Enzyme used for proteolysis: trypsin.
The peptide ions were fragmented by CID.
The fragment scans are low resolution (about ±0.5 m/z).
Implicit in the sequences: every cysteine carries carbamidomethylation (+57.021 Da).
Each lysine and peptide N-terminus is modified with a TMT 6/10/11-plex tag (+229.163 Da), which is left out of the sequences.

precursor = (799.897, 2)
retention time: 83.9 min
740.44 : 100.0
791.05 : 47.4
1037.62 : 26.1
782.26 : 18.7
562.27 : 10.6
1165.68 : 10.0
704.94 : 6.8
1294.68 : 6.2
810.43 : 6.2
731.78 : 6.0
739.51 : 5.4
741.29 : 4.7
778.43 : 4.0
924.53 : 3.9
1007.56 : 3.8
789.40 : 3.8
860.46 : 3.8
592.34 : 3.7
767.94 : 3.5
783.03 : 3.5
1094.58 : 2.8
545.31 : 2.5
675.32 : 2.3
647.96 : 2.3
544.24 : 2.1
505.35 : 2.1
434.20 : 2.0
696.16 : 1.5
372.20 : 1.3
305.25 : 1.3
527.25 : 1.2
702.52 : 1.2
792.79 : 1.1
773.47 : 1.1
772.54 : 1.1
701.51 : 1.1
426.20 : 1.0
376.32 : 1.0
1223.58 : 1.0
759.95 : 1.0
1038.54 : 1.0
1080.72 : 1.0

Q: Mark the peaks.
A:
y3 +NAT	305.25
y4 +E	434.20
y5 +Q	562.27
y6 +I	675.32
y7 +N	789.40
y8 +A	860.46
y9 +F	1007.56
y10 +S	1094.58
b3 +SST	505.35
b4 +S	592.34
b5 +F	739.51
b6 +A	810.43
b7 +N	924.53
b8 +I	1037.62
b9 +Q	1165.68
b10 +E	1294.68
y5-H2O	544.24
y5-NH3	545.31
a2	376.32
precursor-H2O²⁺	791.05
b8 isotope	1038.54

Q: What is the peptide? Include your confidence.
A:
  SSTSFANIQENAT: 99%

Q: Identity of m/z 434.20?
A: At m/z 434.20 the ion is y4, which denotes the last 4 residues (ENAT), charge 1+.